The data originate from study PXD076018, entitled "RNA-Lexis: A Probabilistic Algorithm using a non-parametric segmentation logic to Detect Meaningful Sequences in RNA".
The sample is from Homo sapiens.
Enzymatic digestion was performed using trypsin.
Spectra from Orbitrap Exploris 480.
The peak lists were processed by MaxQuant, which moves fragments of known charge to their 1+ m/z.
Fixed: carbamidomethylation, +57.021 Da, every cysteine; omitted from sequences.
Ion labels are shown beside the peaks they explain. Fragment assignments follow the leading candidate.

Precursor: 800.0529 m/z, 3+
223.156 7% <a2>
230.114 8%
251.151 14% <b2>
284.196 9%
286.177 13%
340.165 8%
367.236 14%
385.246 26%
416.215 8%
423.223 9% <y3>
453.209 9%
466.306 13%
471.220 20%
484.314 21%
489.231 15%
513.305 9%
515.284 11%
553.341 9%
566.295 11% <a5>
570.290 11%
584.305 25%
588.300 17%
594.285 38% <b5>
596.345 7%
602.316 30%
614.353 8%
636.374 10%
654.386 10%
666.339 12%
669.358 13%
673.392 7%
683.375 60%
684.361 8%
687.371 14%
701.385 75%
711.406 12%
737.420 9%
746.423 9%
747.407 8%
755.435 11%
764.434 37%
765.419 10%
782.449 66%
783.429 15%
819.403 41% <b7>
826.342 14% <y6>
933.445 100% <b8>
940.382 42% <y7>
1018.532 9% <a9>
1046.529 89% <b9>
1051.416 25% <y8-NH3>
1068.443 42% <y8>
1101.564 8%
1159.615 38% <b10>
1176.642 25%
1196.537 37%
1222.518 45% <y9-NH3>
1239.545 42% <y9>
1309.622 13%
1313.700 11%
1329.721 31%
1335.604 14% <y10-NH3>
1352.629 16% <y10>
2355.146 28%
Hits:
* HLVDEPQNLIK[Carbamyl]QNCDQFEK (90%)
Backbone bonds with an ion: 10 of 18
Protein: Albumin (ALB, P02769)
Residues: 402-420
Order taken from the database: H1-L2, V3-E5, P6-Q7, C14-Q16, F17-K19